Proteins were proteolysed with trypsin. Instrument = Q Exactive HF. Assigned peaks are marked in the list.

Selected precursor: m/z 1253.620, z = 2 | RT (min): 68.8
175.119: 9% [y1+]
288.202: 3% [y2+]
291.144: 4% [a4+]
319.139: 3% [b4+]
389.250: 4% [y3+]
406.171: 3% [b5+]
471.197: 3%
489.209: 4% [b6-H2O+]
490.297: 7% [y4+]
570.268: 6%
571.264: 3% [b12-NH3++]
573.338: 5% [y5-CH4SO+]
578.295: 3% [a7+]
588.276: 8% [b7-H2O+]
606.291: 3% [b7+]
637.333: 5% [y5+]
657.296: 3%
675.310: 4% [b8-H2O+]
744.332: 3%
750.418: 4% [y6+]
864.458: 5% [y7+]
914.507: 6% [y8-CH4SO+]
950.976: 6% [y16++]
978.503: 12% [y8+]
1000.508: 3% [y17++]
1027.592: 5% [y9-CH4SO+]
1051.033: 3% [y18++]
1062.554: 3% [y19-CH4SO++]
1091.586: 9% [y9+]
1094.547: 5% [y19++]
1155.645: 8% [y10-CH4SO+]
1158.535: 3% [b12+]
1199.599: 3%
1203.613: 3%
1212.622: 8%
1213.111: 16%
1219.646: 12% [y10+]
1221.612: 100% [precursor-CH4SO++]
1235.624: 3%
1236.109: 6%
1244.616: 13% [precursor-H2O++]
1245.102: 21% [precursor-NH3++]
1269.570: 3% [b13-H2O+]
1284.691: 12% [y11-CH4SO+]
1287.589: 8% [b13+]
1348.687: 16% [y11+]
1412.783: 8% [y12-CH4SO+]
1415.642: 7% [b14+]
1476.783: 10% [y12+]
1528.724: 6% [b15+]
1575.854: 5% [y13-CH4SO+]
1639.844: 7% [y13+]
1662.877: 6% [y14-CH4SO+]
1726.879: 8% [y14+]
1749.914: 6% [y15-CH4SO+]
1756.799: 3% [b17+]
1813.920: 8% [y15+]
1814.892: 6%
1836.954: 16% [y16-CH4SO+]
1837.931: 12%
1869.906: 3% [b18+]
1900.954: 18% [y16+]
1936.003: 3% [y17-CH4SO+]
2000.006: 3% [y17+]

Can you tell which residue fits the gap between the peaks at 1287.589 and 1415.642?
Observed difference: 128.053. Matching residue: glutamine (Q). Residue mass: 128.059.

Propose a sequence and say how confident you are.
1) GGGFSTVSSSYKEQLNNLM[Oxidation]TTLR: 99%

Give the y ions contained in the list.
y1, y2, y3, y4, y5, y6, y7, y8, y9, y10, y11, y12, y13, y14, y15, y16, y17, y18 and y19.

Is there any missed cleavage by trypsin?
The peptide has 1, after K12.

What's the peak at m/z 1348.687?
m/z 1348.687 = y11+; the last 11 residues (EQLNNLMTTLR), charge 1+.

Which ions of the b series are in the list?
b4, b5, b7, b12, b13, b14, b15, b17 and b18.